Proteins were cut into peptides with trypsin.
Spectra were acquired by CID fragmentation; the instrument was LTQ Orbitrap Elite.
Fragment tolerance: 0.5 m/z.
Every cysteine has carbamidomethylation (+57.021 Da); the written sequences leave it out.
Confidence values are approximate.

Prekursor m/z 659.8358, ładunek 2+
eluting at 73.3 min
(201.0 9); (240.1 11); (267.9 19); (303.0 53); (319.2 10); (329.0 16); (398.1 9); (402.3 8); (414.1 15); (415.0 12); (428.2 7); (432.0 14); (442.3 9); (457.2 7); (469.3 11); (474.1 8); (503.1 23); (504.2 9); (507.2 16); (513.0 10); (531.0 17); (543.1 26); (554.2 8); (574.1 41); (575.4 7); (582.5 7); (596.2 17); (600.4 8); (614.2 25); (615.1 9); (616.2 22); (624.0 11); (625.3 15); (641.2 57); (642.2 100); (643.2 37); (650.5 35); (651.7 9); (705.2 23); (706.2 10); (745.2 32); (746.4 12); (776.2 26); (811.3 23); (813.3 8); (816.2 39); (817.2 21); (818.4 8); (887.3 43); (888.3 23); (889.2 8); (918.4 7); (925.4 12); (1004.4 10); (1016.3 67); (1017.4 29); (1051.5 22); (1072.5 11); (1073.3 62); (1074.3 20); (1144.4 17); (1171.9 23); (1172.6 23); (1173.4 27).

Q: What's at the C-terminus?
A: Lysine (K).

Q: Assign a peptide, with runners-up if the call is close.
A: (pyro)-QRFQAMAAEGVK
Confidence in the match: 99%
Close rivals: n/a

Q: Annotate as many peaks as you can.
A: 1016.3: b9, 1073.3: b10, 303.0: y3, 887.3: b8, 574.1: y6, 816.2: b7, 650.5: p-H2O^2+, 745.2: b6, 1017.4: b9 isotope, 776.2: y8, 543.1: b4, 614.2: b5, 888.3: b8 isotope, 503.1: y5, 705.2: y7, 1051.5: y10, 817.2: b7 isotope, 1074.3: b10 isotope, 267.9: b2, 596.2: b5-H2O, 1144.4: a11, 414.1: y4-H2O, 432.0: y4, 746.4: b6 isotope, 240.1: a2, 706.2: y7 isotope, 615.1: b5 isotope, 504.2: y5 isotope

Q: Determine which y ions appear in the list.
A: y3, y4, y5, y6, y7, y8 and y10.

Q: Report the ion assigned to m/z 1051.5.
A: You are looking at y10 at m/z 1051.5, which corresponds to the last 10 residues (FQAMAAEGVK), charge 1+.

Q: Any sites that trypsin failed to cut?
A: Total missed: 1 (after R2).